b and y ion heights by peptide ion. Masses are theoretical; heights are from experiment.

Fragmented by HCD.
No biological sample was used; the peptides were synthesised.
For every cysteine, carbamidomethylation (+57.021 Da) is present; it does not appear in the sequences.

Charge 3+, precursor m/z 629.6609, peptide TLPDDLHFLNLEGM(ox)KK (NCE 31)
147.113  14 y1;
215.139  30 b2;
240.136  2 y4++;
479.265  13 y4;
548.297  4 y9++;
608.307  13 y5;
616.826  11 y10++;
673.368  9 y11++;
721.391  4 y6;
730.882  13 y12++;
788.395  18 y13++;
835.434  13 y7;
836.922  100 y14++;
948.518  13 y8;
1095.587  13 y9;
1232.646  8 y10

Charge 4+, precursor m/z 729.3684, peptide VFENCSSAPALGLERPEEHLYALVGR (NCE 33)
175.119  5 y1;
232.140  2 y2;
247.144  27 b2;
331.209  3 y3;
376.187  6 b3;
444.293  5 y4;
464.772  2 y8++;
490.230  5 b4;
515.330  15 y5;
529.293  2 y9++;
580.313  2 y15+++;
618.007  3 y16+++;
641.686  1 y17+++;
642.341  4 y11++;
650.260  2 b5;
674.037  45 y18+++;
678.393  32 y6;
697.716  8 y19+++;
720.391  8 y12++;
726.727  1 y20+++;
755.738  3 y21+++;
784.913  6 y13++;
791.477  12 y7;
841.455  7 y14++;
869.965  49 y15++;
926.507  31 y16++;
928.536  4 y8;
962.026  23 y17++;
1010.552  100 y18++;
1046.071  16 y19++;
1057.579  3 y9;
1089.587  20 y20++;
1133.103  18 y21++;
1213.118  3 y22++;
1283.674  4 y11

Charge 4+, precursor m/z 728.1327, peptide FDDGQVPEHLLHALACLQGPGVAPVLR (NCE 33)
175.119  11 y1;
242.666  14 y4++;
263.103  15 b2;
278.184  3 y5++;
288.203  3 y2;
378.130  4 b3;
387.271  4 y3;
404.756  67 y8++;
433.266  12 y9++;
435.151  2 b4;
484.324  90 y4;
487.237  2 b13+++;
524.932  3 b14+++;
548.611  3 b15+++;
555.361  100 y5;
563.210  12 b5;
591.338  2 y17+++;
601.954  7 b16+++;
633.853  4 y12++;
654.430  25 y6;
662.278  16 b6;
682.335  4 b18+++;
694.833  9 b12++;
701.342  3 b19+++;
711.451  55 y7;
730.352  22 b13++;
786.894  17 b14++;
808.504  75 y8;
822.412  31 b15++;
865.525  100 y9;
902.428  50 b16++;
912.471  2 b26+++;
958.970  18 b17++;
993.584  10 y10;
1022.999  15 b18++;
1051.510  17 b19++;
1128.547  5 b21++;
1251.600  2 b11;
1388.659  3 b12

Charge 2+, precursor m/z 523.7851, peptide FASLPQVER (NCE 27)
175.119  2 y1;
219.113  25 b2;
304.162  2 y2;
306.145  23 b3;
314.674  19 y5++;
371.216  3 y6++;
403.230  2 y3;
414.732  1 y7++;
419.229  2 b4;
450.251  1 y8++;
516.282  1 b5;
531.289  3 y4;
628.341  100 y5;
644.340  1 b6;
741.425  8 y6;
743.409  1 b7;
828.457  46 y7;
872.451  1 b8;
899.495  8 y8

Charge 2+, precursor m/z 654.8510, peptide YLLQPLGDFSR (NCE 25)
175.119  1 y1;
262.151  1 y2;
277.155  38 b2;
347.680  1 y6++;
390.239  14 b3;
396.206  7 y7++;
409.219  3 y3;
460.235  3 y8++;
516.777  4 y9++;
518.297  14 b4;
524.246  1 y4;
573.319  1 y10++;
581.268  5 y5;
615.350  1 b5;
694.352  3 y6;
728.434  1 b6;
785.456  1 b7;
791.405  100 y7;
900.483  1 b8;
919.463  16 y8;
1032.547  14 y9;
1134.583  1 b10;
1145.631  1 y10